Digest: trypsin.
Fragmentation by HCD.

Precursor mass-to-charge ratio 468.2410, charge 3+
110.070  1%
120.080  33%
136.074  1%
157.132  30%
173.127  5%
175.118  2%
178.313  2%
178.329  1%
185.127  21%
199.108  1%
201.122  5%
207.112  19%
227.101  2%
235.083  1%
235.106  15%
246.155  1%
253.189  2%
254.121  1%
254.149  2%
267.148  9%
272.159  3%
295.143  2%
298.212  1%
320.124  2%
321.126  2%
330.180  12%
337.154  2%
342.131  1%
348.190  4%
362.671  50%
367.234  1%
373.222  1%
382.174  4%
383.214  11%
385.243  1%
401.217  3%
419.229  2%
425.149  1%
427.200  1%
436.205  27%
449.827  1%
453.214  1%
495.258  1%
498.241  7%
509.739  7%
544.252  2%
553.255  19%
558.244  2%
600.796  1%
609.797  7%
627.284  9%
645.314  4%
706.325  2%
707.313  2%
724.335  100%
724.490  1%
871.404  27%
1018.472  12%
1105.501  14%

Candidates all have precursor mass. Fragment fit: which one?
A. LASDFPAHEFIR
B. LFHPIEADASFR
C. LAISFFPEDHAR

Choose C, LAISFFPEDHAR.

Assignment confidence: very strong
Fragment annotation: imm(H) at 110.070, imm(F) at 120.080, a2 at 157.132, internal-IS-CO at 173.127, y1 at 175.118, b2 at 185.127, internal-PE-CO at 199.108, internal-IS at 201.122, internal-SF-CO at 207.112, internal-PE at 227.101, internal-SF at 235.106, y2 at 246.155, internal-AIS-H2O at 254.149, internal-FF-CO at 267.148, internal-AIS at 272.159, internal-FF at 295.143, b3 at 298.212, internal-ISF-H2O at 330.180, internal-PED at 342.131, internal-ISF at 348.190, y6²⁺ at 362.671, b4-H2O at 367.234, internal-SFF at 382.174, y3 at 383.214, b4 at 385.243, internal-AISF at 419.229, y7-H2O²⁺ at 427.200, y7²⁺ at 436.205, internal-ISFF at 495.258, y4 at 498.241, y8²⁺ at 509.739, y9-H2O²⁺ at 544.252, y9²⁺ at 553.255, y10-H2O²⁺ at 600.796, y10²⁺ at 609.797, y5 at 627.284, y11²⁺ at 645.314, y6-H2O at 706.325, y6-NH3 at 707.313, y6 at 724.335, y7 at 871.404, y8 at 1018.472, y9 at 1105.501